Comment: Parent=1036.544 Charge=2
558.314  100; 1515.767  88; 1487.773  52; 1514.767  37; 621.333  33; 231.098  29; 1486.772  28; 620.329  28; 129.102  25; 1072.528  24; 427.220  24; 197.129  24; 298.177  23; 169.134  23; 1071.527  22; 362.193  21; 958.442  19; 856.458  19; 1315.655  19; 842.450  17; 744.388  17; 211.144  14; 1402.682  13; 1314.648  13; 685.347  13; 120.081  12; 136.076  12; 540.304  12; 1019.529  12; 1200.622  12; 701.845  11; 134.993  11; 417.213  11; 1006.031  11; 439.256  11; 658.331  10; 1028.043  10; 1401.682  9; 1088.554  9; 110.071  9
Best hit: (ac)-MNARGLGSELKDSIPVTEL, probability 0.90
Modifications: acetylation on the N-terminus
Elemental formula: C88H150N24O31S
Calculated mass: 2071.0620 Da
Matched intensity: 43%
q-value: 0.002
Source protein: Proteasome maturation protein (POMP, Q9Y244)
Position in protein: 1-19
Peak assignments: 362.193 -> y(3), 558.314 -> y(5), 685.347 -> b(6), 958.442 -> b(9), 1071.527 -> b(10), 1314.648 -> b(12), 1401.682 -> b(13), 1514.767 -> b(14), 540.304 -> y(5)-18, 1486.772 -> a(14), 298.177 -> int SIP, 427.220 -> int PVTE, 1072.528 -> b(10) iso1, 1315.655 -> b(12) iso1, 1402.682 -> b(13) iso1

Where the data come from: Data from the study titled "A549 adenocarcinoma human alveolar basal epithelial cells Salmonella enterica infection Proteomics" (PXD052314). Species listed for the study: Escherichia coli and Homo sapiens. Conditions of this sample: strain: A549; material: cells. The experiment did not involve protease digestion of the sample. MS instrument: Orbitrap Exploris 480 | fragmentation: HCD.